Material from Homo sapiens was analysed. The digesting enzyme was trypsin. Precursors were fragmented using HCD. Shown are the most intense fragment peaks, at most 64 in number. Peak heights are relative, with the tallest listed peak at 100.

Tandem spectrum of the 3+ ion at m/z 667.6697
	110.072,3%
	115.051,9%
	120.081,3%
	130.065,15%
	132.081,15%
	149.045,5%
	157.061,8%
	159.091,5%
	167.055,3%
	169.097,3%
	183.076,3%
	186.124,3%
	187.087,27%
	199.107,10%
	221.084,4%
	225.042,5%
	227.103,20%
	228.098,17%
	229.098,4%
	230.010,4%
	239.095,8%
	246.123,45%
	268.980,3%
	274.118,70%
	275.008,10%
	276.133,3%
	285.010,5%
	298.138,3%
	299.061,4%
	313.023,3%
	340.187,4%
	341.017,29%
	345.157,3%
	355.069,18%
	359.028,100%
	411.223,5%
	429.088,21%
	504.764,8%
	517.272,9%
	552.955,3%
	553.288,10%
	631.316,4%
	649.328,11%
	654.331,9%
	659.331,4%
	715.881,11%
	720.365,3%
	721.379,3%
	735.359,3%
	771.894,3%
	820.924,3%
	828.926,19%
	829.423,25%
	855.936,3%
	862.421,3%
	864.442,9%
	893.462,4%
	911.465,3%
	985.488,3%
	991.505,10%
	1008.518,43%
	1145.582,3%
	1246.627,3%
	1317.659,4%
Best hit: SWAPEIATHPSGLHNQQK
Probability: 99%
Modified residues: none; Theoretical neutral mass: 1999.9864 Da; Backbone bonds with an ion: 10 of 17; Protein match: Ninein (NIN, Q8N4C6); Location: 1817-1834; Protein's organism: Homo sapiens; Measured neutral mass: 1999.987 Da; Order taken from the database: S1-W2, P4-E5, S11-L13, N15-K18
Explained peaks:
110.07 H immonium
159.09 W immonium
246.12 a2
274.12 b2
298.14 internal-APE
340.19 internal-PEI
345.16 b3
411.22 internal-APEI
504.76 y9^2
517.27 y4
552.96 y15^3
649.33 internal-PEIATH
654.33 y5
659.33 y12^2
715.88 y13^2
771.89 y14-NH3^2
828.93 y15^2
829.42 y15^2 13C
855.94 y16-NH3^2
864.44 y16^2
893.46 y8-H2O
911.47 y8
991.51 y9-NH3
1008.52 y9
1145.58 y10
1246.63 y11
1317.66 y12